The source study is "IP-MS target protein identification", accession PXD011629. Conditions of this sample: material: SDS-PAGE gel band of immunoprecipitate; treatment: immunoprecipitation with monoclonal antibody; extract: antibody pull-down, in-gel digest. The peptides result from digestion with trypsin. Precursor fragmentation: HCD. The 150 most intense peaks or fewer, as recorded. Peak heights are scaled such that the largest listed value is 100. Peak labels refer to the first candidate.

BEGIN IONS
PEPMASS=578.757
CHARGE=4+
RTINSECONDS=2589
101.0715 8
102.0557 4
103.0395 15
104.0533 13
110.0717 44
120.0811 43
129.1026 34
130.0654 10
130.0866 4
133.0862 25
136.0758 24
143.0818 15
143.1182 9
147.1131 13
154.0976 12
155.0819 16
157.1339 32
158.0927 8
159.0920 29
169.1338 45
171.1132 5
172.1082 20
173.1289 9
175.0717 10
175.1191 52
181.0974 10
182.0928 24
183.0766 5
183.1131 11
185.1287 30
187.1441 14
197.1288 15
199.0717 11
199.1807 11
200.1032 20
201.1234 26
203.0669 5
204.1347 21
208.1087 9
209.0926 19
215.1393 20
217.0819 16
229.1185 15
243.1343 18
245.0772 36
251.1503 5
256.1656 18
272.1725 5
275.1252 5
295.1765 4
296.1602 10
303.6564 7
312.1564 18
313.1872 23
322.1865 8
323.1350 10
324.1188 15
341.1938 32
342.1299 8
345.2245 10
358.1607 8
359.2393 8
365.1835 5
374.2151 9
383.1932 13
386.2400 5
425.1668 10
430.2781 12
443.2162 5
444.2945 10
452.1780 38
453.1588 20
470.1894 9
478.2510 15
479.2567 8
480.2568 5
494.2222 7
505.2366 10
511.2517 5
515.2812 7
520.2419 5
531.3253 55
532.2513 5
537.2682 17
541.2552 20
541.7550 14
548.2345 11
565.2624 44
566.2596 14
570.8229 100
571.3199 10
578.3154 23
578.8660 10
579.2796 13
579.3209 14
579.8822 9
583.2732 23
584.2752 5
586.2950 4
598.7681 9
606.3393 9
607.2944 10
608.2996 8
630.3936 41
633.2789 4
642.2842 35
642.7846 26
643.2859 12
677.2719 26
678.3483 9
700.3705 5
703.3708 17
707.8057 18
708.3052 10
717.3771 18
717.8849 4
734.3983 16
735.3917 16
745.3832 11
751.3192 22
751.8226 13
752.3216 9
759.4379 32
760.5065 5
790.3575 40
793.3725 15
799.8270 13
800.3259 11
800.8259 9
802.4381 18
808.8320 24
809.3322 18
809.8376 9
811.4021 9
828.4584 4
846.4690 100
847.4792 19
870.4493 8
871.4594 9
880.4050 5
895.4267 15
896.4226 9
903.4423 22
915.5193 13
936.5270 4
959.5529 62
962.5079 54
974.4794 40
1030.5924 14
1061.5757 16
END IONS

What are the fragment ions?
101.0715 (a1) | 102.0557 (immonium E) | 104.0533 (immonium M) | 110.0717 (immonium H) | 129.1026 (y1-H2O) | 130.0866 (y1-NH3) | 147.1131 (y1) | 159.0920 (immonium W) | 204.1347 (y2) | 208.1087 (b2-H2O) | 209.0926 (b2-NH3) | 323.1350 (b3-H2O) | 324.1188 (b3-NH3) | 341.1938 (y3) | 342.1299 (internal PDE) | 358.1607 (internal DEL) | 452.1780 (b4-H2O) | 453.1588 (b4-NH3) | 470.1894 (b4) | 478.2510 (y4) | 479.2567 (y4 isotope) | 480.2568 (y4 2nd isotope) | 532.2513 (y8-H2O++) | 541.2552 (y8++) | 541.7550 (y8++ isotope) | 565.2624 (b5-H2O) | 583.2732 (b5) | 584.2752 (b5 isotope) | 598.7681 (y9++) | 607.2944 (y5) | 633.2789 (y10-H2O++) | 642.2842 (y10++) | 642.7846 (y10++ isotope) | 643.2859 (y10++ 2nd isotope) | 678.3483 (b6-H2O) | 707.8057 (y11++) | 708.3052 (y11++ isotope) | 717.3771 (y6-H2O) | 735.3917 (y6) | 751.3192 (y12++) | 751.8226 (y12++ isotope) | 752.3216 (y12++ 2nd isotope) | 793.3725 (b7-H2O) | 799.8270 (y13-H2O++) | 800.3259 (y13-H2O++ isotope) | 800.8259 (y13-H2O++ 2nd isotope) | 808.8320 (y13++) | 809.3322 (y13++ isotope) | 809.8376 (y13++ 2nd isotope) | 880.4050 (b8-H2O) | 895.4267 (y7) | 896.4226 (y7 isotope)

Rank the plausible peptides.
QPDELLDSMSDWC(cam)KEHHGK
P(correct): 0.99